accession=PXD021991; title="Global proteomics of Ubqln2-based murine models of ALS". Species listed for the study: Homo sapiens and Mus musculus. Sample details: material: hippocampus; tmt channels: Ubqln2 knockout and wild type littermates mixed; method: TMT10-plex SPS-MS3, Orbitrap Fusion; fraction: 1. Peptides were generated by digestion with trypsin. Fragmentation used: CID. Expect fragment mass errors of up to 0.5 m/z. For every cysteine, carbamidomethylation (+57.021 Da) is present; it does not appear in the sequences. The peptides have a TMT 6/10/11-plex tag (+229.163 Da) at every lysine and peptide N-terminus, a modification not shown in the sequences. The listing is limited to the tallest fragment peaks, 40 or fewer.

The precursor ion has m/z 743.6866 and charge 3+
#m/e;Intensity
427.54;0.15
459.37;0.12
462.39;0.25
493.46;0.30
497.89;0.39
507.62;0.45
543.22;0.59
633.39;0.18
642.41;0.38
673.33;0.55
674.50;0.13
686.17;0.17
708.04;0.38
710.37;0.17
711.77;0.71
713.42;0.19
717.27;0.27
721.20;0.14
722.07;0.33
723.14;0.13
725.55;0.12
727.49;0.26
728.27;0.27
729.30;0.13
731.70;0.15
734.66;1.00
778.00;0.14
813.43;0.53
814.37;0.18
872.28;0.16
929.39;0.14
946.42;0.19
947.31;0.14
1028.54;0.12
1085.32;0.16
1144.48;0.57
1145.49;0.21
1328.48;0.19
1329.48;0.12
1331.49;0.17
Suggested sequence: GLEGMHCAPTPDSGVVCGR
Confidence: highly likely
Mods: only the fixed ones | Chemical formula: C88[13C]4H150N27[15N]O30S3 | Intensity explained: 30% | Bonds covered: 3 of 18 | Protein's organism: Mus musculus | Measured neutral mass: 2228.038 Da
Peak assignments: 543.22: b8^2; 1144.48: y11; 507.62: b7^2; 642.41: b10^2; 717.27: b5 or y7-NH3; 1145.49: y11 13C; 946.42: y9; 633.39: b10-H2O^2; 1085.32: b8; 929.39: y9-NH3; 947.31: y9 13C